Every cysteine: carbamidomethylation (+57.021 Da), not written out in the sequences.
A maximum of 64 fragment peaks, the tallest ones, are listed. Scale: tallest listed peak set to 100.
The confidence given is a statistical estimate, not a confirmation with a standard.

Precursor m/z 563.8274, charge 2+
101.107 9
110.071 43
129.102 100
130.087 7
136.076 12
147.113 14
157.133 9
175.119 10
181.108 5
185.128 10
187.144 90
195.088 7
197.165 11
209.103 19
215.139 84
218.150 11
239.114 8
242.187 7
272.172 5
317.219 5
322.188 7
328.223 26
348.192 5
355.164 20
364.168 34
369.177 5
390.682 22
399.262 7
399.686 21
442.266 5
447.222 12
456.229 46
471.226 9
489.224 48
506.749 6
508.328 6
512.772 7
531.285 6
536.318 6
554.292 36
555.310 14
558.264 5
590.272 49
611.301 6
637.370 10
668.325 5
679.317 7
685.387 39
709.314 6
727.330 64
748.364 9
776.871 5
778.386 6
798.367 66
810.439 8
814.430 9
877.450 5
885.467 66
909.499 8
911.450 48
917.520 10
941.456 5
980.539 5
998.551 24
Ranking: {"KIAEPAAEVAK": "99%"}
Mods: none
Calculated monoisotopic mass: 1125.6394 Da
Precursor error: +0.8 ppm
Neutral mass: 1125.640 Da
Stretches of unproven order: P5-E8
Explained peaks:
101.107 → a1
129.102 → y1-H2O
130.087 → y1-NH3
147.113 → y1
218.150 → y2
242.187 → b2
317.219 → y3
442.266 → b4
555.310 → parent-NH3^2
685.387 → y7
810.439 → b8
814.430 → y8
885.467 → y9
909.499 → b9
980.539 → b10
998.551 → y10
Probably mixed in: TIIAHTPCGR [z=2] - y1 175.119, b2 215.139, b3 328.223, b4 399.262, y4 489.224, b5 536.318, y5 590.272, b6 637.370, y6 727.330, y7 798.367, y8 911.450

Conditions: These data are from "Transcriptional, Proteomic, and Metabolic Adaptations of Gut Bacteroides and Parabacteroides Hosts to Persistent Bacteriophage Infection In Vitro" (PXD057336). The digestion used trypsin. Mass spectrometer Orbitrap Exploris 480, fragmentation HCD.